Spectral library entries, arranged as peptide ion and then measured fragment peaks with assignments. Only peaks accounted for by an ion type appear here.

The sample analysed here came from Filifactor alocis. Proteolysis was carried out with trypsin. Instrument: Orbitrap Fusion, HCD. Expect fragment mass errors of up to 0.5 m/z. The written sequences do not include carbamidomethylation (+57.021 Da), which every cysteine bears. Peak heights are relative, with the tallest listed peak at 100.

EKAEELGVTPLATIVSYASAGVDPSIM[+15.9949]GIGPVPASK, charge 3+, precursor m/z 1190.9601
216.05   6 (y2-H2O), 234.08   16 (y2), 402.16   100 (y4), 403.16   23 (y4 13C), 458.19   6 (b4), 598.29   9 (y6), 635.32   19 (y13^2), 655.34   59 (y7), 656.36   23 (y7 13C), 670.32   9 (b13^2)
682.28   5 (b6-H2O), 692.79   6 (y14^2), 700.32   8 (b6), 776.51   14 (b15^2), 820.04   15 (b16^2), 825.42   14 (y9), 838.32   11 (b8-H2O), 856.33   21 (b8), 857.31   13 (b8 13C), 939.46   12 (b9-H2O)
940.49   7 (b9-H2O 13C), 957.32   27 (b9), 958.36   19 (b9 13C), 972.48   17 (y10), 973.42   8 (y10 13C), 1044.66   5 (b21^2), 1149.48   5 (b11-H2O), 1238.63   9 (b12), 1269.54   53 (y13), 1270.51   43 (y13 13C)
1321.60   11 (b13-H2O), 1384.61   26 (y14), 1540.70   21 (y16), 1541.67   16 (y16 13C), 1551.76   6 (b15), 1552.72   8 (b15 13C)
P(correct): 0.99

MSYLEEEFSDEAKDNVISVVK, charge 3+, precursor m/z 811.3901
147.07   6 (y1), 191.01   17 (a2), 201.07   6 (b2-H2O), 219.02   11 (b2), 246.21   16 (y2), 364.10   43 (b3-H2O), 365.01   9 (b3-H2O 13C), 382.18   13 (b3), 432.31   9 (y4), 545.46   7 (y5)
601.34   4 (y11^2), 758.46   8 (y7), 775.76   13 (y14^2), 840.57   12 (y15^2), 873.43   24 (y8), 904.97   46 (y16^2), 960.57   22 (y17-H2O^2), 969.56   100 (y17^2), 1001.53   12 (y9), 1026.06   63 (y18^2)
1029.43   5 (b8), 1044.44   10 (b18^2), 1107.66   38 (y19^2), 1151.17   41 (y20^2), 1201.62   4 (y11)
P(correct): 0.99

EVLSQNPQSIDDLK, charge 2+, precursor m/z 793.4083
201.12   17 (a2), 229.16   34 (b2), 260.13   6 (y2), 342.10   11 (b3), 375.25   6 (y3), 411.24   8 (b4-H2O), 490.17   12 (y4), 586.15   8 (y5-NH3), 690.18   15 (y6), 691.28   8 (y6 13C)
915.34   100 (y8), 916.30   23 (y8 13C), 1029.36   32 (y9), 1030.44   12 (y9 13C), 1157.48   9 (y10), 1158.42   6 (y10 13C), 1244.48   23 (y11), 1245.51   21 (y11 13C), 1357.62   7 (y12)
P(correct): 0.99

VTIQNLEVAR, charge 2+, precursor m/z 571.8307
173.13   31 (a2), 175.06   6 (y1), 183.02   11 (b2-H2O), 201.01   30 (b2), 246.12   10 (y2), 296.17   23 (b3-H2O), 345.17   18 (y3), 406.39   22 (y7-H2O^2), 442.27   3 (b4), 462.91   12 (y8-H2O^2)
471.99   14 (y8^2), 474.19   39 (y4), 475.20   6 (y4 13C), 539.29   5 (b5-NH3), 556.36   6 (b5), 587.38   26 (y5), 684.39   11 (y6-NH3), 701.36   94 (y6), 702.42   28 (y6 13C), 811.39   7 (y7-H2O)
812.37   31 (y7-NH3), 813.30   9 (y7-NH3 13C), 829.37   100 (y7), 830.32   33 (y7 13C), 942.45   49 (y8), 943.42   24 (y8 13C), 1043.47   12 (y9), 1044.32   8 (y9 13C)
P(correct): 0.99